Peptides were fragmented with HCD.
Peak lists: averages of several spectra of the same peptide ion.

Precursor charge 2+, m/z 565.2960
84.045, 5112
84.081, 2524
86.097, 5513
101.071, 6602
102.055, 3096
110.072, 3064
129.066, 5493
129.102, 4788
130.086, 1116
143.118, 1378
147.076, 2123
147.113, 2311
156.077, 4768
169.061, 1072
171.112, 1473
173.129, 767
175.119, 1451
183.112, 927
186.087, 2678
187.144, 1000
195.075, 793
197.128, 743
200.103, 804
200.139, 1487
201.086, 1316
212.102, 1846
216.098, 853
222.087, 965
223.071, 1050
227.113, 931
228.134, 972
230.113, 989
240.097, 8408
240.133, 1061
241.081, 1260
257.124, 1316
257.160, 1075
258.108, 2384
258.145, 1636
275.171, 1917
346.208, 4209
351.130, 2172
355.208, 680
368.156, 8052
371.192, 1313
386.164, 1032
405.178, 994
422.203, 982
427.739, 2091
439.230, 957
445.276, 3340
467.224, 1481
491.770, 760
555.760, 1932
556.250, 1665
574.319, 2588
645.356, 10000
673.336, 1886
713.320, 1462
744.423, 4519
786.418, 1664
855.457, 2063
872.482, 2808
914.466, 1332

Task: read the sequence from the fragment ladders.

The precursor has m/z 565.2960 and charge 2+, which gives a neutral mass of 1128.577 Da.

y series, read from the C-terminus, beginning at water plus a proton (19.018):
y1 147.113: +128.095 = K
y2 275.171: +128.058 = Q
y3 346.208: +71.037 = A
y4 445.276: +99.068 = V
y5 574.319: +129.043 = E
y6 645.356: +71.037 = A
y7 744.423: +99.067 = V
y8 872.482: +128.059 = Q
Delta mass, final y ion to intact peptide (MH+): 257.10 = a gap (could be A + W, or E + Q, in either order)

The b ladder begins at 1.007 (a proton) and is read from the N-terminus:
b2 258.108: +257.101 = a gap (could be A + W, or E + Q, in either order)
b3 386.164: +128.056 = Q

These singly charged ions give only part of the sequence: <257.101>QVAEVAQK.

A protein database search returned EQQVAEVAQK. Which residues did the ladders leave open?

257.101: EQ, 257.101 by calculation
Total: 1128.578 Da calculated, 1128.577 Da from the precursor.

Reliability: confident
Annotation: y6+ 645.356, b2-H2O+ 240.097, b3-H2O+ 368.156, immonium Q 101.071, immonium E-H2O 84.045, y1-H2O+ 129.102, y7+ 744.423, y3+ 346.208, y4+ 445.276, a1+ 102.055, y8+ 872.482, y5+ 574.319, immonium K-NH3 84.081, b2+ 258.108, y1+ 147.113, y8-H2O++ 427.739, y8-NH3+ 855.457, y2+ 275.171, y2-NH3+ 258.145, internal-QV-CO 200.139, b4-H2O+ 467.224, internal-VA 171.112, internal-VA-CO 143.118, internal-AE 201.086, internal-QQ 257.124, internal-AEVA 371.192, b2-NH3+ 241.081, y1-NH3+ 130.086, y2-H2O+ 257.160, b3+ 386.164, a2+ 230.113, internal-QV 228.134, internal-AQ 200.103, y9-H2O++ 491.770